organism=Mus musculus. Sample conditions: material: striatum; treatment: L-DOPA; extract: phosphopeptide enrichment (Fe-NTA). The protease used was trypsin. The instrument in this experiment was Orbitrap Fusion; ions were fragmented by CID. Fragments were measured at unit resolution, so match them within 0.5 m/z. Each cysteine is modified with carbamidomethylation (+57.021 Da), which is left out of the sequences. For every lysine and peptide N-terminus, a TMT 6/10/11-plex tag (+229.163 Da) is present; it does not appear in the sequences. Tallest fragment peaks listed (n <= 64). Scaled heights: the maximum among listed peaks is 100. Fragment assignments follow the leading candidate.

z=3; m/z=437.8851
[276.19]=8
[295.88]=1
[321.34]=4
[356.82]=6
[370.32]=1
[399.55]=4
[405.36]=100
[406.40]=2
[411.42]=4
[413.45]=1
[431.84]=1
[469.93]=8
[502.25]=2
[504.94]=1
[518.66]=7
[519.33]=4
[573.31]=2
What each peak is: {"276.19": "y2", "321.34": "b3-98(2+)", "356.82": "b4-98(2+)", "469.93": "b6-98(2+)", "502.25": "y4", "518.66": "b6(2+)"}
Plausible peptides:
- RWS(+79.97)APETR - 98%
Molecular formula: C51[13C]4H88N16[15N]O18P
Calculated mass: 1310.6335 Da
Precursor mass error: -0.1 ppm
Matched intensity: 23%
Source protein: Ataxin-1 (Atxn1, P54254)